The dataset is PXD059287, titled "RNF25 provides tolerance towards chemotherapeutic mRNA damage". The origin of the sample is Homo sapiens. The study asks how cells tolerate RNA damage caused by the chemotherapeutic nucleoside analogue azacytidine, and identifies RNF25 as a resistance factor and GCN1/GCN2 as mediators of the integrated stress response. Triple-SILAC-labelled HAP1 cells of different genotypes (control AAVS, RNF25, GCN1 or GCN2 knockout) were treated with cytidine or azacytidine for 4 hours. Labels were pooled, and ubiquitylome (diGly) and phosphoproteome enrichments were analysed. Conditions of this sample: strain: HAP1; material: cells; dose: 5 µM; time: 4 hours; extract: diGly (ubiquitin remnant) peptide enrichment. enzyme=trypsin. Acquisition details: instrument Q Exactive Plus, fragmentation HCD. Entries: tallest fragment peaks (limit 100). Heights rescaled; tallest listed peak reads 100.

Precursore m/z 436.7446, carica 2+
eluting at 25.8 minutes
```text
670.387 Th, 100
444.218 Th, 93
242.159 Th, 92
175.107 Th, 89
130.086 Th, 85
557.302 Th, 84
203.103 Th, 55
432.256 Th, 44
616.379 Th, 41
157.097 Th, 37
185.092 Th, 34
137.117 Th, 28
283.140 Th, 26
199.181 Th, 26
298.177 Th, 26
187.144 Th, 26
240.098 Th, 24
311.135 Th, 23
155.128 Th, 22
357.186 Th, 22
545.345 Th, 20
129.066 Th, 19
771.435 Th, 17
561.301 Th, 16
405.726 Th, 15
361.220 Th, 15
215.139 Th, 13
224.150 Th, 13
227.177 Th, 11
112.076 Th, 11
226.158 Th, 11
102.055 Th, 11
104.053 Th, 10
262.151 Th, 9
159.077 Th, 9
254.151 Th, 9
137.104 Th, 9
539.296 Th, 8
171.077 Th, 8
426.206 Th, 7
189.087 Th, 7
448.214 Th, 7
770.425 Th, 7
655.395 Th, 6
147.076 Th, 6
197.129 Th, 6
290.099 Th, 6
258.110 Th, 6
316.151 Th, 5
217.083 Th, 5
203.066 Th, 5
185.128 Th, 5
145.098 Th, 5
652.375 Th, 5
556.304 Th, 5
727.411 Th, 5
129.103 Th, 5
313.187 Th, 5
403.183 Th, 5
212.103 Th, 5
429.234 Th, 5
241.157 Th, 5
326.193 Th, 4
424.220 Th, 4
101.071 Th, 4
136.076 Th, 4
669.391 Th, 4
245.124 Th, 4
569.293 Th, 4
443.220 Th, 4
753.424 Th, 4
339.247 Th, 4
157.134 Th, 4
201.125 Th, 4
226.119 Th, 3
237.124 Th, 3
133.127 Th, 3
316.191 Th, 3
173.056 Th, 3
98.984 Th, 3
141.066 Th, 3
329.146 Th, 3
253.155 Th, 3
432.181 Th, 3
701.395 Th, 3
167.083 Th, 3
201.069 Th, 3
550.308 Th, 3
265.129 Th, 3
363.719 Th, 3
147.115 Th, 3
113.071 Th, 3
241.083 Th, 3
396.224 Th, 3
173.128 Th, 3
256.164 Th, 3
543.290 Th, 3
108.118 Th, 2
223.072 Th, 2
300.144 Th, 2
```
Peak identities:
- y1-H2O, 137.12
- y1, 155.13
- internal IS-CO, 173.13
- a2, 175.11
- b2-H2O, 185.09
- internal TL-CO, 187.14
- internal TL-H2O, 197.13
- internal LI-CO, 199.18
- internal IS, 201.13
- internal SD, 203.07
- b2, 203.10
- internal TL, 215.14
- y2-H2O, 224.15
- internal LI, 227.18
- y2, 242.16
- internal SDS, 290.10
- b3-H2O, 298.18
- internal ISD, 316.15
- b3, 316.19
- y3, 357.19
- internal ISDS, 403.18
- y4-H2O, 426.21
- internal LISD, 429.23
- y4, 444.22
- y5-H2O, 539.30
- y5, 557.30
- y6-H2O, 652.38
- y6, 670.39
- y7-H2O, 753.42
- y7, 771.44
Leading candidate: TTLISDSK(+8.01), 99%
Mods: a heavy SILAC label on K8; Matched intensity: 56%; Cleavages seen: 7 of 7; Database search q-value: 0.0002; From protein: Golgin subfamily A member 4 (GOLGA4, Q13439); Observed mass: 871.475 Da